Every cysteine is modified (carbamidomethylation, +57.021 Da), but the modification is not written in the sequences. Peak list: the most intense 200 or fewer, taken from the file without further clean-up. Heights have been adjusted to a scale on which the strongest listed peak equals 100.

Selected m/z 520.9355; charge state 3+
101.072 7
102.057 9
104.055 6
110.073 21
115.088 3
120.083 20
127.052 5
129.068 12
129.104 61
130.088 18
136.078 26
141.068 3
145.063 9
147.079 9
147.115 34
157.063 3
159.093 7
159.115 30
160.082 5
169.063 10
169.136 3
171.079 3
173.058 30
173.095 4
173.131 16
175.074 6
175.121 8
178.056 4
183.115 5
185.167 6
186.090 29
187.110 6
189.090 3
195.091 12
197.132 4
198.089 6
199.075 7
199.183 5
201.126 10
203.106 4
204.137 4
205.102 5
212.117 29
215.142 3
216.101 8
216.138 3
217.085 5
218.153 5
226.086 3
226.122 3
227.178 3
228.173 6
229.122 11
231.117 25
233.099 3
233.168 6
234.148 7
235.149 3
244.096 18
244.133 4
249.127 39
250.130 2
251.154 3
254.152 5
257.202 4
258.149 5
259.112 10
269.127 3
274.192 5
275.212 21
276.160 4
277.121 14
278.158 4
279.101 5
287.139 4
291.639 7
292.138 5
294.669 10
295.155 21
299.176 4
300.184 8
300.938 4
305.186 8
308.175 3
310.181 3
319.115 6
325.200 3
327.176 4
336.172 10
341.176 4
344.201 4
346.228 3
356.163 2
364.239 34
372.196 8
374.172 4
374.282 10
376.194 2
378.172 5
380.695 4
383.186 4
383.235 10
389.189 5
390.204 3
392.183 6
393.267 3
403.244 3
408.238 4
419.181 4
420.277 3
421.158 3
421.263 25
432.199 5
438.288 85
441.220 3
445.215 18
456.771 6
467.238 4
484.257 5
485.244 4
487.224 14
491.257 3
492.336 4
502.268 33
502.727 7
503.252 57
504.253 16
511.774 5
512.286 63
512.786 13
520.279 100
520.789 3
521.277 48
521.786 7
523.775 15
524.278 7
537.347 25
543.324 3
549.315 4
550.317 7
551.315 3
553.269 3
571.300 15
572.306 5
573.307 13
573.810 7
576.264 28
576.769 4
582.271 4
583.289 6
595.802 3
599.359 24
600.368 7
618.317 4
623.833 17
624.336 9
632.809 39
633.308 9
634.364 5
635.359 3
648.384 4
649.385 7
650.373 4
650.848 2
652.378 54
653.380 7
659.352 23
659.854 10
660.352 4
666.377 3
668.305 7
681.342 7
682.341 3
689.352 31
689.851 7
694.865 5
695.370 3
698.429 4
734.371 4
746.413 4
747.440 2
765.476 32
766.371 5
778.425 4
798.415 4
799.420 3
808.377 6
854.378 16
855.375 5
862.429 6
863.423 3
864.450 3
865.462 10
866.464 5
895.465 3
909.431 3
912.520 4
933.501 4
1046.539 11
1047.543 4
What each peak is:
ion	m/z
y1	147.115
y2	276.160
y3	390.204
y5	618.317
y6	746.413
y9	1046.539
y9++	523.775
y10++	573.307
y11++	623.833
y12++	659.352
y13++	694.865
b2	173.058
b3	244.096
y1-H2O	129.104
y1-NH3	130.088
y2-H2O	258.149
y3-H2O	372.196
b3-H2O	226.086
a2	145.063
a3	216.101
E immonium	102.057
W immonium	159.093
y9++ iso1	524.278
y10++ iso1	573.810
y11++ iso1	624.336
y12++ iso1	659.854
y12++ iso2	660.352
y13++ iso1	695.370
y9 iso1	1047.543
Best candidate: DGAATVGGWKDINEK
Confidence: 90%
Not ruled out: none
Mods: none | Chemical formula: C67H105N19O24 | Precursor error: +17.1 ppm | Share of listed intensity explained: 17% | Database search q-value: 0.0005 | From protein: CamS family sex pheromone protein (CKN69_01735, A0A2R7ZZA7) | Position in protein: 256-270 | Species: Carnobacterium divergens
Looks chimeric with: RVGGSNYQVPVEVR, 3+, precursor 520.62. Ions: y1 175.121, y2 274.192, b6 571.300, y5 599.359, y6 698.429, b7 734.371, b8 862.429

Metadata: Sample conditions: material: bacterial cells; medium: meat simulation medium; time: exponential growth phase. Enzymatic digestion was performed using trypsin. For these measurements the instrument was Q Exactive HF-X and fragmentation was done by HCD.